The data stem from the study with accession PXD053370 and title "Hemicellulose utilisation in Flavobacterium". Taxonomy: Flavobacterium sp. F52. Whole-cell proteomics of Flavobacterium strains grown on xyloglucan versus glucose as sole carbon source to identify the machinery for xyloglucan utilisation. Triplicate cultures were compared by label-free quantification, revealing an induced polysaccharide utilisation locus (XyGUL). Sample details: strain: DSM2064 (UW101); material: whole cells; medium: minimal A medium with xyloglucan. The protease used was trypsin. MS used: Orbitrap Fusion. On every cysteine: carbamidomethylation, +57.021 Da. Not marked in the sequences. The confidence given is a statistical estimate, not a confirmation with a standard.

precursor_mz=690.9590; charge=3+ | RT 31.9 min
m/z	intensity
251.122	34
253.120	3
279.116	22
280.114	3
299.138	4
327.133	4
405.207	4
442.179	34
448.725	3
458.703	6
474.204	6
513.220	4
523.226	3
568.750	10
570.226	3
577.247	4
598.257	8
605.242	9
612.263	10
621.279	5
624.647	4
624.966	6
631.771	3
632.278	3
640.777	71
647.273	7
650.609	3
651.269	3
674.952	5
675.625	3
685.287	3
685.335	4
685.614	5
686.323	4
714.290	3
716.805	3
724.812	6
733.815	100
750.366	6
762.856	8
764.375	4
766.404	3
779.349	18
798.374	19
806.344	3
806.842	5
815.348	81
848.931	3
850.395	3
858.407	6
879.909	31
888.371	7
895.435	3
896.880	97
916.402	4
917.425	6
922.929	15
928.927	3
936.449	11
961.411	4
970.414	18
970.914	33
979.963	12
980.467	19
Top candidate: MFYYWGSGYHSATDTER [secure, 99%]
PTMs: none; Elemental formula: C94H123N23O29S; Mass error: -1.3 ppm; Bond coverage: 11 of 16; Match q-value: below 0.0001; Precursor neutral mass: 2069.855 Da; Order taken from the database: G8-Y9, S11-A12, T13-D14, T15-R17
Fragment assignments: 251.122: a(2), 279.116: b(2), 299.138: internal-YY-28, 327.133: internal-YY, 405.207: y(3), 442.179: b(3), 458.703: y(8)(2+), 568.750: y(10)(2+), 577.247: a(4), 598.257: y(15)(3+), 605.242: b(4), 612.263: y(11)(2+), 621.279: y(5), 631.771: y(12)-18(2+), 632.278: y(12)-18(2+) iso1, 640.777: y(12)(2+), 647.273: y(16)(3+), 685.287: parent-17(3+), 724.812: y(13)-18(2+), 733.815: y(13)(2+), 779.349: y(7), 806.344: y(14)-18(2+), 806.842: y(14)-17(2+), 815.348: y(14)(2+), 888.371: y(15)-17(2+), 896.880: y(15)(2+), 916.402: y(8), 961.411: y(16)-18(2+), 970.414: y(16)(2+), 970.914: y(16)(2+) iso1